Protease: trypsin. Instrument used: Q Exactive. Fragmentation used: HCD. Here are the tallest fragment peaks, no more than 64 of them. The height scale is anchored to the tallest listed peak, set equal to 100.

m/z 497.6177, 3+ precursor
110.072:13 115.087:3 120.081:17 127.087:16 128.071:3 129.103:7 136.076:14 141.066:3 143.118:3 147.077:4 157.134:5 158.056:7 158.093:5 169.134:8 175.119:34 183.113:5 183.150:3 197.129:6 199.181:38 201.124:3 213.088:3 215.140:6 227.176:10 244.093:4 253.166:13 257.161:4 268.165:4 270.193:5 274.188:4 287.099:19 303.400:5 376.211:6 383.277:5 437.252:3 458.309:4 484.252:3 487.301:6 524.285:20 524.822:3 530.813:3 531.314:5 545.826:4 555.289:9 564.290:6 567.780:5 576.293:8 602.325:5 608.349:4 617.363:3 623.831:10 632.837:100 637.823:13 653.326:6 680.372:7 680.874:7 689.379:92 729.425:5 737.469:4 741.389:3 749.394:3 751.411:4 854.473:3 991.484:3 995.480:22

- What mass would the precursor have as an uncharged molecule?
  1489.831 Da [(m/z − 1.00728) × 3].

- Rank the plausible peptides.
  ILIRPSGTESYVR - 0.99

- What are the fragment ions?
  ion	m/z
y1	175.119
y2	274.188
y3	437.252
y4	524.285
y5	653.326
y9	995.480
y10²⁺	576.293
y11²⁺	632.837
y12²⁺	689.379
b2	227.176
b7	737.469
y1-NH3	158.093
y2-NH3	257.161
y10-NH3²⁺	567.780
y11-H2O²⁺	623.831
y12-H2O²⁺	680.372
a2	199.181
int(IR)	270.193
int(LIR)	383.277
Y immonium	136.076
y12-H2O²⁺ isotope	680.874

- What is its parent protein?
  Phosphoglucosamine mutase (glmM, Q6LYB4), residues 406 to 418.

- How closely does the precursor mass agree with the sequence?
  Against the calculated m/z of 497.6157, the error is +4.0 ppm.